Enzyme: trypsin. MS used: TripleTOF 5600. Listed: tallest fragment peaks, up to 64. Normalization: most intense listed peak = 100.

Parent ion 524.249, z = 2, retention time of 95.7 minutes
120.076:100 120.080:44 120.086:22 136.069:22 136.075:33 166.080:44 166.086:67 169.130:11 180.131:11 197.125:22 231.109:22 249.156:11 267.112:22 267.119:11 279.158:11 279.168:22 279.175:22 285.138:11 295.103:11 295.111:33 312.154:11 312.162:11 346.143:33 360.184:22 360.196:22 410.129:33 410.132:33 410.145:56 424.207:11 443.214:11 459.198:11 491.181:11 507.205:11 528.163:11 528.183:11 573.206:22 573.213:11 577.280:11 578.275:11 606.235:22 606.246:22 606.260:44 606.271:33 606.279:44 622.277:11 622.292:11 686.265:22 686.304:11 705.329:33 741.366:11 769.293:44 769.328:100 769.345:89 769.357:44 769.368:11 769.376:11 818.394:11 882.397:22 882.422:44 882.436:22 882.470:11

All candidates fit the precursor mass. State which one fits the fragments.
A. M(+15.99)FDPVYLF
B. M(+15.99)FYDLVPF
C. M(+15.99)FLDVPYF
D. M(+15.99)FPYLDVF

Option A.

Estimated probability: 98%
Ions assigned: 166.086 -> y1 | 279.168 -> y2 | 295.111 -> b2 | 410.132 -> b3 | 606.260 -> b5 | 769.328 -> b6 | 882.397 -> b7 | 882.436 -> y7-18 | 267.119 -> a2 | 312.154 -> internal DPV | 120.080 -> immonium F | 136.075 -> immonium Y